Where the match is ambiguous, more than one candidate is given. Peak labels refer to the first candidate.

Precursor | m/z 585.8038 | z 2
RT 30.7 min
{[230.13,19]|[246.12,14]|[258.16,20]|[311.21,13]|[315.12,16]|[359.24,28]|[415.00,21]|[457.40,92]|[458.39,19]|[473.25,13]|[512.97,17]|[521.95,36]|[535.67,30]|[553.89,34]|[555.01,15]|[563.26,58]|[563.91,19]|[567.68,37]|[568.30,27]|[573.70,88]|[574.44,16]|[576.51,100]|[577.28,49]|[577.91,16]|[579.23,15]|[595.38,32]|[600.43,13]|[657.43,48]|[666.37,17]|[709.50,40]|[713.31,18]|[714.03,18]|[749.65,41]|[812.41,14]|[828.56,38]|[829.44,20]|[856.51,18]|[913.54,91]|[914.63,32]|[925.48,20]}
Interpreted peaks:
- y2 +AR, 246.12
- y3 +I, 359.24
- y4 +V, 458.39
- y5 +H, 595.38
- y6 +N, 709.50
- y7 +F, 856.51
- y8 +G, 913.54
- y8++, 457.40
- y9++ +E, 521.95
- b2 +[Carbamidomethyl]-AE, 258.16
- b3 +G, 315.12
- b6 +FNH, 713.31
- b7 +V, 812.41
- b8 +I, 925.48
- y9-H2O++, 512.97
- a2, 230.13
- y8 isotope, 914.63
Peptide matches:
1. [Carbamidomethyl]-AEGFNHVIAR (prob. 85%)
Mods: carbamidomethylation on the N-terminus
Formula: C51H79N17O15
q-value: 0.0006
Protein's organism: Staphylococcus aureus
Neutral mass: 1169.593 Da

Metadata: Biological source: Staphylococcus aureus subsp. aureus str. Newman. Sample conditions: strain: Newman; material: cells; medium: chemically defined medium without methionine; treatment: methionine addition after methionine deprivation; dose: 10 mM methionine; time: 240 min after methionine addition; method: Orbitrap Elite, label-free. Peptides were generated by digestion with trypsin. Fragmentation was done with CID. Expect fragment mass errors of up to 0.5 m/z.